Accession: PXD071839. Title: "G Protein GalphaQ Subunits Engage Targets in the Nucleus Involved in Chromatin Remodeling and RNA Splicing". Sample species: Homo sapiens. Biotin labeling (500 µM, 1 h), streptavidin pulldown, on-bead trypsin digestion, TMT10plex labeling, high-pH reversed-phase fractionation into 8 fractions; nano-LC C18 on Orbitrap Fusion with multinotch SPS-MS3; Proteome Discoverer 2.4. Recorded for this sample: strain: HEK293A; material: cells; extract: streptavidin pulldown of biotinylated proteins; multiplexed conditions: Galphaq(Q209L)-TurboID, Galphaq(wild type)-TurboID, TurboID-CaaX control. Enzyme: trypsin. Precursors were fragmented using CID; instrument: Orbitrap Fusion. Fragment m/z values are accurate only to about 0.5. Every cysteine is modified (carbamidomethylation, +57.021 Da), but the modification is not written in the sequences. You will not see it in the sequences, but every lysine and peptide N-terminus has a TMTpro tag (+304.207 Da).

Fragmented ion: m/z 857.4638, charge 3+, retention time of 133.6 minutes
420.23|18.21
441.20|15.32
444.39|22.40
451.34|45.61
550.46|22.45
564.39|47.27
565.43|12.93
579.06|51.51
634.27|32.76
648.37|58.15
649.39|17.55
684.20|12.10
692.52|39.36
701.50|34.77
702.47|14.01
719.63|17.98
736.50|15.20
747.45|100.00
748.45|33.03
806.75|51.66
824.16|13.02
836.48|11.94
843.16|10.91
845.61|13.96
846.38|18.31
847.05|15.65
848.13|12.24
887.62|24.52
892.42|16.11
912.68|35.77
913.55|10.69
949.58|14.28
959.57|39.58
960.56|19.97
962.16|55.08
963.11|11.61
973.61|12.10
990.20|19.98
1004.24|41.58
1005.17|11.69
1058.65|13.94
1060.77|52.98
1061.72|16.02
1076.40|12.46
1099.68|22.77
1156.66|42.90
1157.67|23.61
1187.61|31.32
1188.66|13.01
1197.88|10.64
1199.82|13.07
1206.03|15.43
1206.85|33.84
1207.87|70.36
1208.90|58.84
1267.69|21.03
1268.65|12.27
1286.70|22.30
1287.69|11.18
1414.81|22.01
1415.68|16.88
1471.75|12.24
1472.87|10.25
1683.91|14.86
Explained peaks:
- y1+ +K, 451.34
- y2+ +L, 564.39
- y3+ +H, 701.50
- y4+ +W, 887.62
- y4++, 444.39
- y6+ +PD, 1099.68
- y6++, 550.46
- y7+ +G, 1156.66
- y7++, 579.06
- y9++ +VQ, 692.52
- y11++ +VE, 806.75
- y13++ +PD, 912.68
- y14++ +V, 962.16
- y16++ +ID, 1076.40
- b1+ +D, 420.23
- b3+ +ID, 648.37
- b4+ +V, 747.45
- b6+ +PD, 959.57
- b7+ +V, 1058.65
- b8+ +E, 1187.61
- b9+ +V, 1286.70
- b10+ +Q, 1414.81
- b11+ +G, 1471.75
- b11++, 736.50
- b13+ +PD, 1683.91
- b15++ +WH, 1004.24
- b16++ +L, 1060.77
- y8-NH3+, 1267.69
- y2+ iso1, 565.43
- b3+ iso1, 649.39
- y3+ iso1, 702.47
- b4+ iso1, 748.45
- b6+ iso1, 960.56
- y7+ iso1, 1157.67
- b8+ iso1, 1188.66
- y8-NH3+ iso1, 1268.65
- b9+ iso1, 1287.69
- b10+ iso1, 1415.68
- b11+ iso1, 1472.87
Best hit: DIDVPDVEVQGPDWHLK (confidence 99%)
Modified residues: only the fixed ones; Molecular formula: C104[13C]14H182N24[15N]4O35; Error: +0.9 ppm; Share of listed intensity explained: 70%; Backbone bonds with an ion: 13 of 16; Taxon: Homo sapiens